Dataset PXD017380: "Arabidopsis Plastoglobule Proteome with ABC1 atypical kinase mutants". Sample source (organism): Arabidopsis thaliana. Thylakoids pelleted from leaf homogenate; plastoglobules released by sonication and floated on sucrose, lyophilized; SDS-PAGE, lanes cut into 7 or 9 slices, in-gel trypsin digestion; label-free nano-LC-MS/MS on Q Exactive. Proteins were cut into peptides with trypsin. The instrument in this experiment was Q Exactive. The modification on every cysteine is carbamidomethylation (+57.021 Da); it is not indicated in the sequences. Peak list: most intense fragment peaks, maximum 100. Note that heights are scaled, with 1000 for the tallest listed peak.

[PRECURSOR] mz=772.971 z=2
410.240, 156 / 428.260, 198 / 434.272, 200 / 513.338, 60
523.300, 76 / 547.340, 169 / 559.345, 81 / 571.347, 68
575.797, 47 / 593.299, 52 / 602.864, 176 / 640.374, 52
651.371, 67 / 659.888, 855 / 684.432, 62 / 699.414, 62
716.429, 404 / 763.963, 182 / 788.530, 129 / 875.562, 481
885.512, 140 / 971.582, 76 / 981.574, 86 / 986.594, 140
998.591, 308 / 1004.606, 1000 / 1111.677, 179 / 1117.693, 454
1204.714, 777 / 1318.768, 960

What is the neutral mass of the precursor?
Computed: 1543.927 Da. Method: (m/z − 1.00728) × 2.

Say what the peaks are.
410.24	b4-H2O
547.34	y5
559.35	y10++
602.86	y11++
651.37	y12-NH3++
659.89	y12++
716.43	y13++
763.96	precursor-H2O++
788.53	y7
875.56	y8
885.51	b8
981.57	b9-NH3
986.59	y9-H2O
998.59	b9
1004.61	y9
1111.68	b10
1117.69	y10
1204.71	y11
1318.77	y12

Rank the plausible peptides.
LLNSIESKIILSSK, high, 99%

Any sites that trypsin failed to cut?
Missed cleavages: 1; C-terminal to K8.